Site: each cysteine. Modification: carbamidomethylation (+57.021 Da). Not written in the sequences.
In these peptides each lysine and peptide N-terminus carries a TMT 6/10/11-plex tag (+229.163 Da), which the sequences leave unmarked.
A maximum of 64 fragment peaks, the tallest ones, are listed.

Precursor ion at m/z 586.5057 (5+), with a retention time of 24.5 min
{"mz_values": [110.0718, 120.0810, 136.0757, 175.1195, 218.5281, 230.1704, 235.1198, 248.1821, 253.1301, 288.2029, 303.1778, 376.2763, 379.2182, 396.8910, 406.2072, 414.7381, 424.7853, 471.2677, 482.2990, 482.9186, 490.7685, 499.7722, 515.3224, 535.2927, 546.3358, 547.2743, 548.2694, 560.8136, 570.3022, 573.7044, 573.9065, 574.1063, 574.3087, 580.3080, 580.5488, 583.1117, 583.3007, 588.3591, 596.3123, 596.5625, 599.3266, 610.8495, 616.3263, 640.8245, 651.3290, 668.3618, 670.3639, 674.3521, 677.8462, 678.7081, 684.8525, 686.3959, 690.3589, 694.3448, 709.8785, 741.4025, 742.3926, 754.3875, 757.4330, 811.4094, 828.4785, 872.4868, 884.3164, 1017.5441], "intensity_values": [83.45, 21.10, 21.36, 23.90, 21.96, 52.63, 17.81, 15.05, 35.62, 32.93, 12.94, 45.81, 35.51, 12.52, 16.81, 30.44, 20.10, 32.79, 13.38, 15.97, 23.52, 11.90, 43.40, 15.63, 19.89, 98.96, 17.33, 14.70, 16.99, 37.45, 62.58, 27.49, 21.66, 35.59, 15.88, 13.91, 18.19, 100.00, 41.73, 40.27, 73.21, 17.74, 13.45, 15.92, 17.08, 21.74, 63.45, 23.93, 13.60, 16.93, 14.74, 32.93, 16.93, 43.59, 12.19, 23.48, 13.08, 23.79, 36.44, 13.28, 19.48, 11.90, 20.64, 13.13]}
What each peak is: 376.28 y1 +K, 424.79 y3 2+ +KD, 482.30 y4 2+ +D, 610.85 y6 2+ +EQ, 668.36 y7 2+ +D, 547.27 b3 +MAD, 694.34 b4 +F, 396.89 b6 3+ +HK, 482.92 b8 3+ +EE, 573.70 parent-CH4SO 5+, 110.07 imm(H), 120.08 imm(F), 230.17 tag ion, 573.91 parent-CH4SO 5+ isotope, 574.11 parent-CH4SO 5+ 2nd isotope, 574.31 parent-CH4SO 5+ 3rd isotope
Best hit: MADFHKEEM(ox)DEQDKDK
ID confidence: very strong, 99%
Modifications: oxidation on M9
Chemical formula: C114[13C]16H206N26[15N]4O41S2
Monoisotopic mass: 2927.4816 Da
Intensity explained: 33%
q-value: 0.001
Order not fixed by the main ion series: M1-D3, H5-K6, E11-Q12, K14-D15

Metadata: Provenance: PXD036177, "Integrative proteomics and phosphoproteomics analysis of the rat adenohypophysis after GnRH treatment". Origin (species): Rattus norvegicus. Sample conditions: material: adenohypophysis; multiplexed conditions: negative control and GnRH (gonadorelin) treated. Digestion enzyme: trypsin. Instrument: Q Exactive HF; fragmentation: HCD.